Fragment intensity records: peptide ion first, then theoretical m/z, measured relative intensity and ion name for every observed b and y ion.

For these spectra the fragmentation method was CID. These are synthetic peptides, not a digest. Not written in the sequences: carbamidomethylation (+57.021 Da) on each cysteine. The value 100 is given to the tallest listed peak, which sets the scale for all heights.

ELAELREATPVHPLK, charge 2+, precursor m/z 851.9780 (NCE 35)
243.134 1 b2
260.197 2 y2
314.171 1 b3
357.250 45 y3
396.242 1 y7++
421.224 1 b7++
443.214 1 b4
494.309 7 y4
496.282 2 y9++
507.267 1 b9++
555.793 3 b10++
556.298 3 b5
574.333 3 y10++
593.377 4 y5
605.327 2 b11++
630.875 24 y11++
673.857 31 b12++
690.430 29 y6
695.396 3 y12++
712.399 7 b6
722.383 8 b13++
730.915 6 y13++
778.925 55 b14++
791.477 11 y7
841.441 9 b7
862.515 5 y8
912.479 12 b8
991.557 5 y9
1013.526 30 b9
1110.579 1 b10
1147.658 1 y10
1209.647 51 b11
1260.742 1 y11
1346.706 100 b12
1389.785 1 y12
1443.759 1 b13
1460.822 2 y13
1556.843 1 b14

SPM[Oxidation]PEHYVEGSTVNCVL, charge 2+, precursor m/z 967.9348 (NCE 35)
332.127 1 b3
391.201 4 y3
429.180 1 b4
479.210 1 b8++
505.244 15 y4
558.223 3 b5
572.242 1 b10++
604.312 5 y5
666.282 2 b12++
689.327 1 y12++
695.282 5 b6
705.360 15 y6
715.816 5 b13++
753.848 2 y13++
772.838 11 b14++
792.392 5 y7
802.375 7 y14++
849.413 23 y8
852.853 62 b15++
858.345 13 b7
875.892 16 y15++
902.387 100 b16++
924.419 9 y16++
957.413 28 b8
978.456 8 y9
1077.525 5 y10
1086.456 48 b9
1143.478 16 b10
1230.510 27 b11
1240.588 5 y11
1331.557 13 b12
1377.647 5 y12
1430.626 58 b13
1506.689 1 y13
1544.669 16 b14
1603.742 8 y14
1704.699 1 b15
1750.777 1 y15

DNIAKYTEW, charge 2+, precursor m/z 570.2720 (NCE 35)
205.097 37 y1
230.077 39 b2
334.140 6 y2
343.161 32 b3
353.182 1 b6++
399.195 1 y6++
403.706 1 b7++
414.198 18 b4
435.187 4 y3
455.737 4 y7++
468.227 3 b8++
512.759 2 y8++
542.293 10 b5
598.251 14 y4
705.357 6 b6
726.346 24 y5
797.383 97 y6
806.404 19 b7
910.467 21 y7
935.447 100 b8

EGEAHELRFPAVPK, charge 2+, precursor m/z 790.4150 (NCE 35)
244.166 26 y2
316.114 1 b3
343.234 3 y3
383.672 1 b7++
387.151 2 b4
414.271 4 y4
461.723 2 b8++
464.292 1 y8++
511.324 11 y5
524.210 4 b5
535.257 3 b9++
583.783 3 b10++
597.343 9 y10++
619.302 18 b11++
632.862 27 y11++
653.253 10 b6
658.392 10 y6
668.836 61 b12++
697.383 5 y12++
717.362 20 b13++
766.337 10 b7
814.493 9 y7
922.438 12 b8
927.577 15 y8
1056.620 9 y9
1069.506 15 b9
1166.559 1 b10
1193.679 4 y10
1237.596 7 b11
1264.716 1 y11
1336.664 100 b12
1433.717 2 b13
1450.780 2 y13

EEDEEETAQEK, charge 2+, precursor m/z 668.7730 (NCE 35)
259.092 15 b2
276.155 19 y2
353.174 1 y6++
374.119 17 b3
404.214 35 y3
417.696 1 y7++
475.251 53 y4
482.217 2 y8++
503.162 8 b4
539.730 11 y9++
576.299 100 y5
604.252 3 y10++
632.205 11 b5
705.341 91 y6
761.247 9 b6
834.384 73 y7
862.295 6 b7
933.332 7 b8
963.427 11 y8
1061.391 8 b9
1078.453 29 y9
1190.433 7 b10
1207.496 1 y10

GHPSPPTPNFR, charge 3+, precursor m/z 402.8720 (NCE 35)
161.597 1 y2++
175.119 4 y1
190.090 1 b4++
195.088 100 b2
238.616 1 b5++
267.145 22 y4++
287.143 5 b6++
292.140 1 b3
322.187 3 y2
337.666 37 b7++
366.195 1 y6++
379.172 4 b4
386.193 5 b8++
414.722 1 y7++
436.230 4 y3
458.238 2 y8++
476.225 3 b5
506.764 2 y9++
516.749 1 b10++
533.283 30 y4
573.278 1 b6
575.294 1 y10++
634.331 1 y5
674.326 5 b7
731.383 1 y6
771.378 1 b8
828.436 1 y7

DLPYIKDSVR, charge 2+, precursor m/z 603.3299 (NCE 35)
175.119 1 y1
229.118 1 b2
274.187 1 y2
326.171 1 b3
359.216 1 y6++
361.219 7 y3
423.224 1 b7++
440.748 2 y7++
476.246 4 y4
489.234 100 b4
489.274 100 y8++
516.274 1 b9++
545.816 62 y9++
604.341 1 y5
717.425 6 y6
730.413 1 b6
845.440 3 b7
880.489 3 y7
932.472 1 b8
977.541 8 y8
1031.541 1 b9

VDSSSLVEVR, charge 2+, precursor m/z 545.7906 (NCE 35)
175.119 8 y1
215.103 30 b2
274.187 25 y2
302.135 10 b3
351.711 1 y6++
389.167 4 b4
395.227 1 y7++
403.230 73 y3
438.743 13 y8++
476.199 9 b5
496.256 4 y9++
502.298 81 y4
589.283 36 b6
615.382 38 y5
688.351 27 b7
702.414 44 y6
789.446 22 y7
817.394 15 b8
876.479 100 y8
916.462 13 b9
991.505 11 y9

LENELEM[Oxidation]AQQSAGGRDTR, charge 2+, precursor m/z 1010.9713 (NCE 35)
357.177 3 b3
391.194 2 y3
486.219 2 b4
538.266 6 y10++
547.295 3 y4
599.304 4 b5
604.316 3 y5
647.302 8 y12++
661.338 2 y6
711.823 6 y13++
728.346 6 b6
732.375 3 y7
768.365 23 y14++
815.878 7 b15++
819.407 4 y8
873.392 6 b16++
889.908 37 y16++
946.419 50 b8
947.465 47 y9
954.429 36 y17++
1074.477 1 b9
1075.524 4 y10
1146.561 7 y11
1202.536 1 b10
1360.605 1 b12
1417.626 1 b13
1630.749 2 b15
1664.766 2 y15
1745.776 100 b16

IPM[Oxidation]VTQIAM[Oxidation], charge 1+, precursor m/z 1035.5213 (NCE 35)
350.174 1 y3
358.180 1 b3
457.248 7 b4
478.233 5 y4
558.296 8 b5
579.281 8 y5
678.349 4 y6
686.354 62 b6
799.438 100 b7
825.384 7 y7
870.475 72 b8
922.437 11 y8

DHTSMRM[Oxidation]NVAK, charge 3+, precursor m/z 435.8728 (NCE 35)
147.113 6 y1
159.113 1 y3++
216.134 1 y4++
218.150 4 y2
221.090 2 b4++
253.093 32 b2
286.610 3 b5++
317.218 1 y3
354.141 12 b3
367.703 4 y6++
431.261 3 y4
441.173 2 b4
476.739 20 y8++
495.200 20 b8++
527.263 100 y9++
544.734 23 b9++
572.213 7 b5
578.297 5 y5
580.253 36 b10++
595.792 10 y10++
728.314 1 b6
865.438 1 y7
989.393 1 b8